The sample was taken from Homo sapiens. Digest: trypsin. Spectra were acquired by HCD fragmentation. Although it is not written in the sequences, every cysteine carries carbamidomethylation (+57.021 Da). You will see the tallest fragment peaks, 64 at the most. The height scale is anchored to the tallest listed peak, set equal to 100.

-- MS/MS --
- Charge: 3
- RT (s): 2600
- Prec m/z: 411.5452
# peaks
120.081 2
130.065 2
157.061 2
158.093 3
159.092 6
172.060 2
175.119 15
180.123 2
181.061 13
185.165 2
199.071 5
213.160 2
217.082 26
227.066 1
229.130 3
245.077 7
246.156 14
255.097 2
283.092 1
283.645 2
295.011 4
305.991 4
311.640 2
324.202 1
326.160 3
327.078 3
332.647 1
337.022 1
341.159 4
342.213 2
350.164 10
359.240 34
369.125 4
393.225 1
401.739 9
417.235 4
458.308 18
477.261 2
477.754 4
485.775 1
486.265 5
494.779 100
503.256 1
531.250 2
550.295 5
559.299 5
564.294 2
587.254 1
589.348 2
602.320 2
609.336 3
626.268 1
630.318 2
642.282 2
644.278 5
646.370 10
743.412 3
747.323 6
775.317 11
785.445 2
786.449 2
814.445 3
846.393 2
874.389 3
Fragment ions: 175.119 y1 | 246.156 y2 | 359.240 y3 | 180.123 y3^2 | 458.308 y4 | 589.348 y5 | 646.370 y6 | 401.739 y7^2 | 494.779 y8^2 | 559.299 y9^2 | 245.077 b2 | 587.254 b4 | 644.278 b5 | 775.317 b6 | 874.389 b7 | 158.093 y1-NH3 | 229.130 y2-NH3 | 342.213 y3-NH3 | 785.445 y7-NH3 | 393.225 y7-NH3^2 | 486.265 y8-NH3^2 | 550.295 y9-H2O^2 | 227.066 b2-H2O | 626.268 b5-H2O | 217.082 a2 | 747.323 a6 | 846.393 a7 | 185.165 int(VL-CO) | 213.160 int(VL) | 531.250 int(WRGM) | 159.092 imm. W
Proposed sequence: DEWRGMVLAR
Probability: 0.99
Chemical formula: C53H85N17O15S | Calculated mass: 1231.6132 Da | Precursor mass error: +0.5 ppm | Source protein: Spindlin-1 (SPIN1, Q9Y657) | Organism: Homo sapiens | Neutral mass: 1231.614 Da